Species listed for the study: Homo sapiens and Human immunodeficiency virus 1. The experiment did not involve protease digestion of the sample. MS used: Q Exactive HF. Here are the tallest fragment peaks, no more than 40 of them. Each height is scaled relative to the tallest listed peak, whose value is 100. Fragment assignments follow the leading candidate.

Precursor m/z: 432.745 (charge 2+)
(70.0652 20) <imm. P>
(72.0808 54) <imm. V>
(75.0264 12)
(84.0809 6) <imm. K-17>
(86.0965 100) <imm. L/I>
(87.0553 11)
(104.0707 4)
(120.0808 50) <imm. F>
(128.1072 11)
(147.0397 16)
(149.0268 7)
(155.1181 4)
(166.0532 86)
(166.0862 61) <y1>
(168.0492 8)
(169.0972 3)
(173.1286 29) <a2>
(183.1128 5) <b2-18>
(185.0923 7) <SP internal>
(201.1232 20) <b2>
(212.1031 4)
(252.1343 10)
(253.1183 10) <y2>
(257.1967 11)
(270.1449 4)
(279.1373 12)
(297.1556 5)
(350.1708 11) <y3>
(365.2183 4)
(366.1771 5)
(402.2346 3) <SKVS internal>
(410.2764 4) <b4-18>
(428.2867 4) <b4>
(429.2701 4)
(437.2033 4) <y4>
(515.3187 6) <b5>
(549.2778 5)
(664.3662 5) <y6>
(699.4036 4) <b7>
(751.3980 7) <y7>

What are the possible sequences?
#1 LSKVSPSF (confidence 99%)

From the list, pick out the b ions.
b2, b4, b5 and b7.

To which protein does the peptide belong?
Origin recognition complex subunit 2 (ORC2, Q13416, Homo sapiens), residues 276 to 283.